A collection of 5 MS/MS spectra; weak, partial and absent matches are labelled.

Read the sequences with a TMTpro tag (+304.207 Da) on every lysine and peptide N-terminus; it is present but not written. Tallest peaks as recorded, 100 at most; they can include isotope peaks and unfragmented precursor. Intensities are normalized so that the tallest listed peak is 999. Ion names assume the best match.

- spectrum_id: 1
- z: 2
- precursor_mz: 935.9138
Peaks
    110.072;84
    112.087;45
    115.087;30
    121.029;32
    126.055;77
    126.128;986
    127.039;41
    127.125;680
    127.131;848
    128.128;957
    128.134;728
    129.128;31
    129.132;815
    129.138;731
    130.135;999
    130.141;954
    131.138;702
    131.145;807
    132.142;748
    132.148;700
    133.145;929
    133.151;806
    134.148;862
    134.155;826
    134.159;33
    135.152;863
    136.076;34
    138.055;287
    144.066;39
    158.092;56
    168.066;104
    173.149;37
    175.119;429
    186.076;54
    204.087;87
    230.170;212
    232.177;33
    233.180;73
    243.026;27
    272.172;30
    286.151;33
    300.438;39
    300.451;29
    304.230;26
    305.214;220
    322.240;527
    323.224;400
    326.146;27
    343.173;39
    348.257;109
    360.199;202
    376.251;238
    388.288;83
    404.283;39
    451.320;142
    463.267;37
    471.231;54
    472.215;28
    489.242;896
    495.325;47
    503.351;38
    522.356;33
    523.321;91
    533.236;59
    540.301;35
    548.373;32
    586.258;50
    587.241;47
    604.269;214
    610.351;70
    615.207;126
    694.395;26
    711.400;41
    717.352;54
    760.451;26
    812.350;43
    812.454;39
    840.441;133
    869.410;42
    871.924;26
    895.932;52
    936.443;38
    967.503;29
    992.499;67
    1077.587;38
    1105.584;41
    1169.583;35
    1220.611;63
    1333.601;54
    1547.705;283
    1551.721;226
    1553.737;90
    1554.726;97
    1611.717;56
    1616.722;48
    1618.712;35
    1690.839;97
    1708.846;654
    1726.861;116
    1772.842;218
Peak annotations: none made
Peptide matches: no peptide assigned

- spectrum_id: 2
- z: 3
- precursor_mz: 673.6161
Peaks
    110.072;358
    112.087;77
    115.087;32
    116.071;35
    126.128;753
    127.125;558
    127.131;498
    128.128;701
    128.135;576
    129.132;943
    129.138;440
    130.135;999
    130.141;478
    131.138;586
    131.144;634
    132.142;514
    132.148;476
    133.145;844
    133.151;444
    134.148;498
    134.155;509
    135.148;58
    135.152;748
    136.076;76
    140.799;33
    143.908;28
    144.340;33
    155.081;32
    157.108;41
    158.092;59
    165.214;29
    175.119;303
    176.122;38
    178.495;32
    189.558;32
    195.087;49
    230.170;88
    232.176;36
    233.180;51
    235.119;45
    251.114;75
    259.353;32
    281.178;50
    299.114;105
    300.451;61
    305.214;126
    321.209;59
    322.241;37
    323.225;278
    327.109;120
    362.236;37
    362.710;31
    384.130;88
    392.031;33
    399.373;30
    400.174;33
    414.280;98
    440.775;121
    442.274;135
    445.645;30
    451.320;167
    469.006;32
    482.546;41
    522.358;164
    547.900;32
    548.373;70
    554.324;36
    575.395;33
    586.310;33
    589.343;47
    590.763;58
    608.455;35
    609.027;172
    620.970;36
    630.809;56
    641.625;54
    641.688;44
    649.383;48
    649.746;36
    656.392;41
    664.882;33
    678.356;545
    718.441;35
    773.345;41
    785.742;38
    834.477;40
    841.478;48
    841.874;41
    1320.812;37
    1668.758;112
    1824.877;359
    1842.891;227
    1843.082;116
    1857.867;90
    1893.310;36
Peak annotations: none made
Peptide matches: no peptide assigned

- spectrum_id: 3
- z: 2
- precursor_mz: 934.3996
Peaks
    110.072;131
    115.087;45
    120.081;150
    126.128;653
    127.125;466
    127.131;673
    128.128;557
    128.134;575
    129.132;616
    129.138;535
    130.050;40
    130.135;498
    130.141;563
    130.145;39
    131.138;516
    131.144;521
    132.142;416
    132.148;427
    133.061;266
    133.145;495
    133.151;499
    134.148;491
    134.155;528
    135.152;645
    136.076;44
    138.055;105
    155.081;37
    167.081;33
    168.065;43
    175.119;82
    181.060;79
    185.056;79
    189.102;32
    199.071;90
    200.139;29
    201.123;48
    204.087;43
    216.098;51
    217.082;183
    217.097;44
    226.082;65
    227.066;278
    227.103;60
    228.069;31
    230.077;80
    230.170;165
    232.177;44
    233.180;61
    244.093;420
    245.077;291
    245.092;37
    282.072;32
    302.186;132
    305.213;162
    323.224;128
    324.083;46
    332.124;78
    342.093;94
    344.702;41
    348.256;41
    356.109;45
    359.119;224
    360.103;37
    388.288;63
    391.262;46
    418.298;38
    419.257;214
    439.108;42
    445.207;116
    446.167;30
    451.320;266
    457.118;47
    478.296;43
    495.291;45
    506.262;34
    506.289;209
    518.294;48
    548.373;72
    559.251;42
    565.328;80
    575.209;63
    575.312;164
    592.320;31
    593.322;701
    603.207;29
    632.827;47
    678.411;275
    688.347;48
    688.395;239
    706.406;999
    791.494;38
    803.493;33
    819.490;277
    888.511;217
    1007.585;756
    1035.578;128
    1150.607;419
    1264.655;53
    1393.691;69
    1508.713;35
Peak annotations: none made
Peptide matches: not identified

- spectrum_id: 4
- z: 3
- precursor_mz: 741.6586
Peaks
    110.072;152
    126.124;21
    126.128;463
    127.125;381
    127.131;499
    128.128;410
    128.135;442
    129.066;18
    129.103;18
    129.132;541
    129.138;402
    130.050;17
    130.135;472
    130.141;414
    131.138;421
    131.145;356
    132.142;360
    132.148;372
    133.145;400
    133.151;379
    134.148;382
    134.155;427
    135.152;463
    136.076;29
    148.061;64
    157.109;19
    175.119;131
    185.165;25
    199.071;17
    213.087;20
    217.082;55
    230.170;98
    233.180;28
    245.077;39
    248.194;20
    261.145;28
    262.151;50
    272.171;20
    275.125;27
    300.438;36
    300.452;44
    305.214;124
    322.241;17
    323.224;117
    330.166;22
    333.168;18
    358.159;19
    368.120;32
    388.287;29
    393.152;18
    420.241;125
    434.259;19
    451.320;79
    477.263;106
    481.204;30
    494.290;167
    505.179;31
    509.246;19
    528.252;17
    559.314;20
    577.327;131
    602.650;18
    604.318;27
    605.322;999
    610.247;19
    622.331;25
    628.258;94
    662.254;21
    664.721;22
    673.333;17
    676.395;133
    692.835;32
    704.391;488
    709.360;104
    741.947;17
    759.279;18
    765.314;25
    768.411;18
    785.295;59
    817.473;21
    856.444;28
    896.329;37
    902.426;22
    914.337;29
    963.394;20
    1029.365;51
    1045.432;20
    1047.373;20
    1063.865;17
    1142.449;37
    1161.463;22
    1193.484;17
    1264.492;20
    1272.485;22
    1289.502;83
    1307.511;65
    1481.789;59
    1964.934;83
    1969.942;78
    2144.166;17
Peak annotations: 175.119 y1; 272.171 y2; 420.241 b1; 477.263 b2; 157.109 y1-H2O; 305.214 whole tag; 126.124 reporter; 126.128 reporter; 127.125 reporter; 127.131 reporter; 128.128 reporter; 128.135 reporter; 129.132 reporter; 129.138 reporter; 130.135 reporter; 130.141 reporter; 131.138 reporter; 131.145 reporter; 132.142 reporter; 132.148 reporter; 133.145 reporter; 133.151 reporter; 134.148 reporter; 134.155 reporter; 135.152 reporter
Peptide matches:
* DGRALEAAES(ph)EGAET(ph)PR, doubtful, 30%

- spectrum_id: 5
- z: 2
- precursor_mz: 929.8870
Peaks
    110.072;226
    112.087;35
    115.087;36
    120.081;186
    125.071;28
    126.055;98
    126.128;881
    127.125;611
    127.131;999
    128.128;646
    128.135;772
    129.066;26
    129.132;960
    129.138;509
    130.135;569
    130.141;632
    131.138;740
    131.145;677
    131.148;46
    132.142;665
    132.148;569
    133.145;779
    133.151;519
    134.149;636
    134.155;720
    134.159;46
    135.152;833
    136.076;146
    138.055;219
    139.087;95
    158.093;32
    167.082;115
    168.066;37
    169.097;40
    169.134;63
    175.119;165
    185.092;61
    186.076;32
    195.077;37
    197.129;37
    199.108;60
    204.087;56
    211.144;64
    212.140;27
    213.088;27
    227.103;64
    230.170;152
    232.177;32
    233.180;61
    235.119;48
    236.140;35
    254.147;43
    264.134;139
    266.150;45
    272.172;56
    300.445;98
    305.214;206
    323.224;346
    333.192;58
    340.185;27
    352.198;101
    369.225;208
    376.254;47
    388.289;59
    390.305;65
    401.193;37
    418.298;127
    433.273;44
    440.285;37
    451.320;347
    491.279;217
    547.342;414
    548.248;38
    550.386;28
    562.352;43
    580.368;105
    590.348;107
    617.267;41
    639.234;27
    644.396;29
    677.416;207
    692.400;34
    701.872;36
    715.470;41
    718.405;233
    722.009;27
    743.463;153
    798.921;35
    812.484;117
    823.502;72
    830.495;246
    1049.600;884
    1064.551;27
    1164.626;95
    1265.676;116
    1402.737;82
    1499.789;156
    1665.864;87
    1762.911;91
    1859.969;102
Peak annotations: none made
Peptide matches: not identified

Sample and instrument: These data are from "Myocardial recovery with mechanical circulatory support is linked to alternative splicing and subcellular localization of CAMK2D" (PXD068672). The sample was taken from Homo sapiens. The study looks for molecular signatures of myocardial recovery after left ventricular assist device (LVAD) support in heart failure. Paired pre- and post-LVAD left ventricular samples from responders and non-responders, plus non-failing control hearts, were profiled by TMTpro quantitative proteomics and phosphoproteomics. SP3 digestion with Lys-C/trypsin, serial TiO2 then Fe-NTA phosphopeptide enrichment, TMTpro labelling, high-pH reversed-phase fractionation into 12 fractions, nanoLC C18 on Q Exactive HF-X, MS2 by HCD. Protein cleavage by trypsin. Mass spectrometer used: Q Exactive HF-X. The software merged each recognised isotope cluster into one peak at charge 1.